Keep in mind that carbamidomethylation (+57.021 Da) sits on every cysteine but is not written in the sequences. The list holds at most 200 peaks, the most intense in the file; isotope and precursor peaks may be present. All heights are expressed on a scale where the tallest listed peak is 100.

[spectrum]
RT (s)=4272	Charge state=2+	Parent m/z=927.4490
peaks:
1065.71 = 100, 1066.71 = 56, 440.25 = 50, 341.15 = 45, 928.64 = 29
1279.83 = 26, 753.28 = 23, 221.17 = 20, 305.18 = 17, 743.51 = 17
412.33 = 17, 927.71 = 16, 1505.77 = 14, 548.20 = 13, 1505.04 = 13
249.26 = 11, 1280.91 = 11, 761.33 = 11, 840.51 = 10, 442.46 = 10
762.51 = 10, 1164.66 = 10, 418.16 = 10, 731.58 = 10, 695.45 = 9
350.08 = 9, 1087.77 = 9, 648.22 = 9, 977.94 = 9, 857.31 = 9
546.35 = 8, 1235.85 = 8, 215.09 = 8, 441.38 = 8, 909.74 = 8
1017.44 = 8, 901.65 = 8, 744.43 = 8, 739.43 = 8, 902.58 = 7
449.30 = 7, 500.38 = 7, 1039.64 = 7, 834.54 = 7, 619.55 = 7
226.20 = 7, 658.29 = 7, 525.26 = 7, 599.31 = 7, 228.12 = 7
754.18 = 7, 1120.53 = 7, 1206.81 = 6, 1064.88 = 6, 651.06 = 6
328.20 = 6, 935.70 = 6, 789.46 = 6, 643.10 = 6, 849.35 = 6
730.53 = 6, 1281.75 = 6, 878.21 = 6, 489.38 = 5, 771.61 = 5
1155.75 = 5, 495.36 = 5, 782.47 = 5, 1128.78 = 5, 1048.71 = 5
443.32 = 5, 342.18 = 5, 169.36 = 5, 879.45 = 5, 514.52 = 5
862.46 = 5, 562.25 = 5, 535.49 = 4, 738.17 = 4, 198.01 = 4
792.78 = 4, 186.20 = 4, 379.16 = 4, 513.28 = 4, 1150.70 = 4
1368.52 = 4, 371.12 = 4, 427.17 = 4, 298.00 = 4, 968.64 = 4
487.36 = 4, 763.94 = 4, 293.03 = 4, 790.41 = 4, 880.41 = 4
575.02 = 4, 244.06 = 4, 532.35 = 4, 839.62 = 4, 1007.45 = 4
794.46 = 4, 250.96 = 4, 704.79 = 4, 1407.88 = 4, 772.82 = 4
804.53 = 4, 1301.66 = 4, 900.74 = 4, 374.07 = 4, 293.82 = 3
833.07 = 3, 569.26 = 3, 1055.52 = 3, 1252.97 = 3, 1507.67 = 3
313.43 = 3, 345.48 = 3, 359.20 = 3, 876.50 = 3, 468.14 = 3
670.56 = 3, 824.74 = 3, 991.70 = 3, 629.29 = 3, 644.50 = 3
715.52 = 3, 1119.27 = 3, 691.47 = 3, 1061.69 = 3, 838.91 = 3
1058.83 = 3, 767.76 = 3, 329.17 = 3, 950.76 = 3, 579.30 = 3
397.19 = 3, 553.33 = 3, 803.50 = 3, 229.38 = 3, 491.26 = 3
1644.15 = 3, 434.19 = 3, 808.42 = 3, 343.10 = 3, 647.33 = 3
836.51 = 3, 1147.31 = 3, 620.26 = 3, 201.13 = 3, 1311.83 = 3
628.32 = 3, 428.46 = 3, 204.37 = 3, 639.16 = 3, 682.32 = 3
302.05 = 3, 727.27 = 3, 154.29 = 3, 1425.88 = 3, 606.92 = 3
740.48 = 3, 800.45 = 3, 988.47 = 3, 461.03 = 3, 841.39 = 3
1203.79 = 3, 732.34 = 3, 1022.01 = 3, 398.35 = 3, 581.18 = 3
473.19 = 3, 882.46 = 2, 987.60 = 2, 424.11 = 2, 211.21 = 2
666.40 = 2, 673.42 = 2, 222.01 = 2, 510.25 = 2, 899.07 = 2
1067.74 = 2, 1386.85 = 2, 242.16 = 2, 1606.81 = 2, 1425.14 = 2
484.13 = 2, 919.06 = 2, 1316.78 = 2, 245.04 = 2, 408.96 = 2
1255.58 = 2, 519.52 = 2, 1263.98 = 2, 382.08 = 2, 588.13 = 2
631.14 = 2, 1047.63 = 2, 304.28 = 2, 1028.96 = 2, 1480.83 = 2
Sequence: TFTPQDVPEGSYNLTGK
Match confidence: 99%
Monoisotopic mass: 1852.8843 Da
Cleavages seen: 13 of 16
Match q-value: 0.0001
Protein match: Uncharacterized protein (DR_2251, Q9RS76)
Protein's organism: Deinococcus radiodurans
Order not shown by the fragments: T1-F2, P4-Q5, G16-K17
Explained peaks: 204.37 is y2, 305.18 is y3, 418.16 is y4, 532.35 is y5, 695.45 is y6, 782.47 is y7, 839.62 is y8, 968.64 is y9, 1065.71 is y10, 1164.66 is y11, 1279.83 is y12, 1505.04 is y14, 753.28 is y14^2+, 249.26 is b2, 350.08 is b3, 789.46 is b7, 1047.63 is y10-H2O, 673.42 is b6-NH3, 1055.52 is b10-NH3, 221.17 is a2, 761.33 is a7, 790.41 is b7 isotope, 1066.71 is y10 isotope, 1280.91 is y12 isotope

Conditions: The enzyme used for digestion was trypsin. The fragments were produced by HCD. Expect fragment mass errors of up to 0.5 m/z.